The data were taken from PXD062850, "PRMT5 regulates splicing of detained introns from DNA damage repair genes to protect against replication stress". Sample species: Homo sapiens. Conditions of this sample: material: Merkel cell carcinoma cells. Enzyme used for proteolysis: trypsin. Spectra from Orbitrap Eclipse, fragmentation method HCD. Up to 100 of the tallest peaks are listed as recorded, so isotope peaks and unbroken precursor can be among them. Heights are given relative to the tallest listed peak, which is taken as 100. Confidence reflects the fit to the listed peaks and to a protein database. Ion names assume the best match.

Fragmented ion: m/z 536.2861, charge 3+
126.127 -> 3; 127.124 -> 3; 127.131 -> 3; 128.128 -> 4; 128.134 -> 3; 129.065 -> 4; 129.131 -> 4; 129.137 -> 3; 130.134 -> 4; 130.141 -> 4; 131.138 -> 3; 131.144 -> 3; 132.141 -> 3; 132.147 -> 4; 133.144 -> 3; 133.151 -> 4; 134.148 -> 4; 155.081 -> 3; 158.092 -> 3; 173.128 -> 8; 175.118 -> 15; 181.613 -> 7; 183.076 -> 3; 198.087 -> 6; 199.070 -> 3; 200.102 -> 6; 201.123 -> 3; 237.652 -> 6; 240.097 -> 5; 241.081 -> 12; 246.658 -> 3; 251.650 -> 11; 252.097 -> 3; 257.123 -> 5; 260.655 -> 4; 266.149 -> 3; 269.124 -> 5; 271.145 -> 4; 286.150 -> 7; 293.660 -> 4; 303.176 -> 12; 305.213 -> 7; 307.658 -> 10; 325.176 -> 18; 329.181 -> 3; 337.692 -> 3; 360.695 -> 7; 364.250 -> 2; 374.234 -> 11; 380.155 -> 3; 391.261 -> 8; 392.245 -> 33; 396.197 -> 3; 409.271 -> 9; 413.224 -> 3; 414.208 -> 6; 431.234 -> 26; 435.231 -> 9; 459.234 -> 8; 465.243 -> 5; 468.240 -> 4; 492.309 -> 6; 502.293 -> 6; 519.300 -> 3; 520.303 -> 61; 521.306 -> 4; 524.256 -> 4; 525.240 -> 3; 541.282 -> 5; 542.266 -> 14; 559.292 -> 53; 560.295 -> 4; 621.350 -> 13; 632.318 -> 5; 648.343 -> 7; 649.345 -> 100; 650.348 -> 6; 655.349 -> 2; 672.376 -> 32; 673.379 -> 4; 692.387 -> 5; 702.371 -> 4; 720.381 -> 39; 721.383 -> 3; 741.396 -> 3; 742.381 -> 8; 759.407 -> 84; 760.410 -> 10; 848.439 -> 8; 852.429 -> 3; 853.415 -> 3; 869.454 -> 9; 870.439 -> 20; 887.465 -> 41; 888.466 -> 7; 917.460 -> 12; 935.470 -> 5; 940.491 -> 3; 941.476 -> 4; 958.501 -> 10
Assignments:
ion	m/z
y1	175.12
y2	303.18
y3	431.23
y4	559.29
y5	672.38
y6	759.41
y7	887.47
y8	958.50
b1	392.25
b2	520.30
b3	649.35
b4	720.38
b5	848.44
b6	935.47
y1-NH3	158.09
y2-NH3	286.15
y3-H2O	413.22
y3-NH3	414.21
y4-H2O	541.28
y4-NH3	542.27
y5-NH3	655.35
y6-H2O	741.40
y6-NH3	742.38
y7-H2O	869.45
y7-NH3	870.44
y7-H2O++	435.23
y8-H2O	940.49
y8-NH3	941.48
b2-H2O	502.29
b3-NH3	632.32
b4-H2O	702.37
b6-H2O	917.46
a1	364.25
a2	492.31
a3	621.35
a4	692.39
internal-SL-CO	173.13
internal-AQ	200.10
internal-SL	201.12
internal-QQ	257.12
internal-QSL	329.18
whole tag	305.21
reporter ion	126.13
reporter ion	127.12
reporter ion	127.13
reporter ion	128.13
reporter ion	128.13
reporter ion	129.13
reporter ion	129.14
reporter ion	130.13
reporter ion	130.14
reporter ion	131.14
reporter ion	131.14
reporter ion	132.14
reporter ion	132.15
reporter ion	133.14
reporter ion	133.15
reporter ion	134.15
b2 isotope	521.31
y4 isotope	560.30
b3 isotope	650.35
y5 isotope	673.38
b4 isotope	721.38
y6 isotope	760.41
y7 isotope	888.47
Likeliest peptide: [TMTpro]-SQEAQSLQQQR
How sure: confident, 99%
Alternatives: nothing close
Molecular formula: C59[13C]7H112N20[15N]2O24 | Error: -1.9 ppm | Share of listed intensity explained: 80% | Backbone bonds with an ion: 10 of 10 | From protein: Golgin subfamily A member 2 (GOLGA2, Q08379) | Protein positions: 602-612 | Species: Homo sapiens | Precursor neutral mass: 1605.836 Da | Order not fixed by the main ion series: none